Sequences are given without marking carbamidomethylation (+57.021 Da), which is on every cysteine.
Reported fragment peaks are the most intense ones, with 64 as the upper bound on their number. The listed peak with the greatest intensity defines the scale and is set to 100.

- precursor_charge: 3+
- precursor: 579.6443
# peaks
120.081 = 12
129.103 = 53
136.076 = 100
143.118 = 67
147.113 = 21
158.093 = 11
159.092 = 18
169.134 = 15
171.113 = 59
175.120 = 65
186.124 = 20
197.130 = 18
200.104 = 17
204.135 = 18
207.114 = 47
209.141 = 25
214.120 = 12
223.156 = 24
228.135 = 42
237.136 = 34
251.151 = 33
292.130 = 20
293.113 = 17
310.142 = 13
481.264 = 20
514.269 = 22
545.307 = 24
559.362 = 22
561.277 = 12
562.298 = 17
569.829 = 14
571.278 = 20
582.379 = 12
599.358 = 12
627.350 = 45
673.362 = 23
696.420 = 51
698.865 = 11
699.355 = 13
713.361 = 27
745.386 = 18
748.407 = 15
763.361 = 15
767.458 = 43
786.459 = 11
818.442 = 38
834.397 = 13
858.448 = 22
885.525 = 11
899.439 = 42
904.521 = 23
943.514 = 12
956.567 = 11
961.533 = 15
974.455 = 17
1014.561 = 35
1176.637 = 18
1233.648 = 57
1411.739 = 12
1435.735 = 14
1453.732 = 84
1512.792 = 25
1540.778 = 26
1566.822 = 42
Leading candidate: AVLGYGSQGHAHALSLR
Conf.: very high
Elemental formula: C76H121N25O22
Precursor error: -0.4 ppm
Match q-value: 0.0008
Protein match: Ketol-acid reductoisomerase (NADP(+)) (ilvC, A0ABY3YYL1)
Taxon: Streptomyces rimosus
Termini: one end was not made by the enzyme
Peak identities: [(175.120, "y(1)"), (559.362, "y(5)"), (696.420, "y(6)"), (767.458, "y(7)"), (904.521, "y(8)"), (961.533, "y(9)"), (481.264, "y(9) 2+"), (545.307, "y(10) 2+"), (1176.637, "y(11)"), (1233.648, "y(12)"), (698.865, "y(13) 2+"), (1453.732, "y(14)"), (1566.822, "y(15)"), (171.113, "b(2)"), (158.093, "y(1)-NH3"), (943.514, "y(9)-H2O"), (1435.735, "y(14)-H2O"), (143.118, "a(2)"), (136.076, "immonium Y")]

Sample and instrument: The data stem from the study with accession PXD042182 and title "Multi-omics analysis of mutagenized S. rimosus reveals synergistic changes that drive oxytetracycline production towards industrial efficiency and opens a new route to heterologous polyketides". In terms of species, the sample is from Streptomyces rimosus subsp. rimosus. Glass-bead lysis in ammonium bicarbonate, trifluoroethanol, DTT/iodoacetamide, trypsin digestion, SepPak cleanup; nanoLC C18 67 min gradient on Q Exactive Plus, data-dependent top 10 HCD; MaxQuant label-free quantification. Sample details: material: cells. Digestion enzyme: trypsin. The peak lists were processed by MaxQuant, which moves fragments of known charge to their 1+ m/z.